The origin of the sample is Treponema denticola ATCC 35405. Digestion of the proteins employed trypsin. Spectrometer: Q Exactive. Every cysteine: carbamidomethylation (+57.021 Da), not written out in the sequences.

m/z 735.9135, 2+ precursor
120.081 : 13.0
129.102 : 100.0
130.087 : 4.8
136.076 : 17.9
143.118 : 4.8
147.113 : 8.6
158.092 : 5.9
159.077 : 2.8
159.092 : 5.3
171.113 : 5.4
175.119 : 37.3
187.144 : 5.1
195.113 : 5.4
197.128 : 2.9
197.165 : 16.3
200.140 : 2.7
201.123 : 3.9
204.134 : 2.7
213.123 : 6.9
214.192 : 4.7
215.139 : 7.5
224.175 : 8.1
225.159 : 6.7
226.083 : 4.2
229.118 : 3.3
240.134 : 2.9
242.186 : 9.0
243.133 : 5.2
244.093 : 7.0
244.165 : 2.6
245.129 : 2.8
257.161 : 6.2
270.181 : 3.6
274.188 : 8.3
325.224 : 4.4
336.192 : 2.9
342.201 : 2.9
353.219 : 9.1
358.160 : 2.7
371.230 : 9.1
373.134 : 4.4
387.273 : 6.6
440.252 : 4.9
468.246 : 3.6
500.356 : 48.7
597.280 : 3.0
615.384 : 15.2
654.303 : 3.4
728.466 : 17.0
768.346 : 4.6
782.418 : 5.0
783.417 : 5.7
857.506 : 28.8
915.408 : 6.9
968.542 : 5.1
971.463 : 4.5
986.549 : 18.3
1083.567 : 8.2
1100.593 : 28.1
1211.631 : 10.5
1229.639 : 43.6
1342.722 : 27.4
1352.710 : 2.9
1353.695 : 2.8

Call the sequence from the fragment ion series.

Precursor m/z 735.9135 at 2+ works out to 1469.812 Da neutral mass.

The y ladder begins at 19.018 (water plus a proton) and is read from the C-terminus:
y1 175.119: +156.101 = R
y2 274.188: +99.069 = V
y3 387.273: +113.085 = L/I
y4 500.356: +113.083 = L/I
y5 615.384: +115.028 = D
y6 728.466: +113.082 = L/I
y7 857.506: +129.040 = E
y8 986.549: +129.043 = E
y9 1100.593: +114.044 = N
y10 1229.639: +129.046 = E
y11 1342.722: +113.083 = L/I
How far from the last y ion to MH+? 128.10 = K

From the N-terminus, the b series, with one proton (1.007) as its origin:
b2 242.186: +241.179 = tentatively K + L/I, order unknown
b3 371.230: +129.044 = E
b? 971.463: +600.233 = a gap, left open

The matching sequence is KLENEEIDLIVR, which has a calculated mass of 1469.809 Da. The ladders do not distinguish L from I.

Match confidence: 0.99
Annotation: {"y1-NH3": 158.092, "y1": 175.119, "ID-CO internal": 201.123, "a2": 214.192, "LE-CO internal": 215.139, "b2-H2O": 224.175, "b2-NH3": 225.159, "EN-H2O internal": 226.083, "ID internal": 229.118, "b2": 242.186, "LE internal": 243.133, "EN internal": 244.093, "y2-NH3": 257.161, "y2": 274.188, "IDL internal": 342.201, "b3-H2O": 353.219, "EID internal": 358.160, "b3": 371.230, "ENE internal": 373.134, "y3": 387.273, "b4-NH3": 468.246, "y4": 500.356, "y5": 615.384, "y6": 728.466, "y7": 857.506, "y8-H2O": 968.542, "b8": 971.463, "y8": 986.549, "y9-NH3": 1083.567, "y9": 1100.593, "y10-H2O": 1211.631, "y10": 1229.639, "y11": 1342.722}